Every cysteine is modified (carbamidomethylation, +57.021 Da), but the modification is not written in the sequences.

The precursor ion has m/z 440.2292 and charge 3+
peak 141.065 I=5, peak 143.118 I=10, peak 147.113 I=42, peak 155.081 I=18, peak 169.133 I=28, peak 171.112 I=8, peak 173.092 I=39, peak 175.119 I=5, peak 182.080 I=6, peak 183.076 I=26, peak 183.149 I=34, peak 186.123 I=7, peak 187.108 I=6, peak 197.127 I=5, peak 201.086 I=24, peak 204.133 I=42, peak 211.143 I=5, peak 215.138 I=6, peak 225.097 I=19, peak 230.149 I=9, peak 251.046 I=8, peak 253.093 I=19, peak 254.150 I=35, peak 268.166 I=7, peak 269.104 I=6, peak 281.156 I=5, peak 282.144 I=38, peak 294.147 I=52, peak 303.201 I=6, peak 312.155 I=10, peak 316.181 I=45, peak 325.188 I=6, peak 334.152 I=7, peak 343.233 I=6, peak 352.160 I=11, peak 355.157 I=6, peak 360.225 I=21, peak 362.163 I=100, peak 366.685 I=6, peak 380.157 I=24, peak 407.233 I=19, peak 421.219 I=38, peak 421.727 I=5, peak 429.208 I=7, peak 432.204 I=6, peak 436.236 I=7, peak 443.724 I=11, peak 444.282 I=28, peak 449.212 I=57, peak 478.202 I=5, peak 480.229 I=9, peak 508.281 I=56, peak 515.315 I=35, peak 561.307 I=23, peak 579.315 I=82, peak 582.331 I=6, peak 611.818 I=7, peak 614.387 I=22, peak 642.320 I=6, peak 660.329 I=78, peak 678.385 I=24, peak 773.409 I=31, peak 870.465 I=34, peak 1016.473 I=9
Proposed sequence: PVDHPLGGGEGVGK [high, 99%]
Cleavages seen: 8 of 13
Source protein: Large ribosomal subunit protein uL2 (rplB, Q6MJ17)
Protein positions: 227-240
Species: Bdellovibrio bacteriovorus
Precursor neutral mass: 1317.666 Da
Stretches of unproven order: P1-V2, P5-L6, G7-E10
Matched peaks: y8 (660.329), b4 (449.212), b3-H2O (294.147), y2 (204.133), y1 (147.113), a4 (421.219), y10 (870.465), a2 (169.133), y4 (360.225), internal VDH (352.160), b3 (312.155), b11 (1016.473), b10++ (480.229), internal PLG (268.166), y2-H2O (186.123), y8-H2O (642.320), y2-NH3 (187.108), y3 (303.201), internal PLGG (325.188), b2 (197.127)

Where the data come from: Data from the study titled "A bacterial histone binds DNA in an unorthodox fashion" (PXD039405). Sample details: organism: Bdellovibrio bacteriovorus; material: cells; extract: whole cell extract; method: Q Exactive, HCD, 120 min gradient. The protease used was trypsin. The technique used to fragment the peptides was HCD.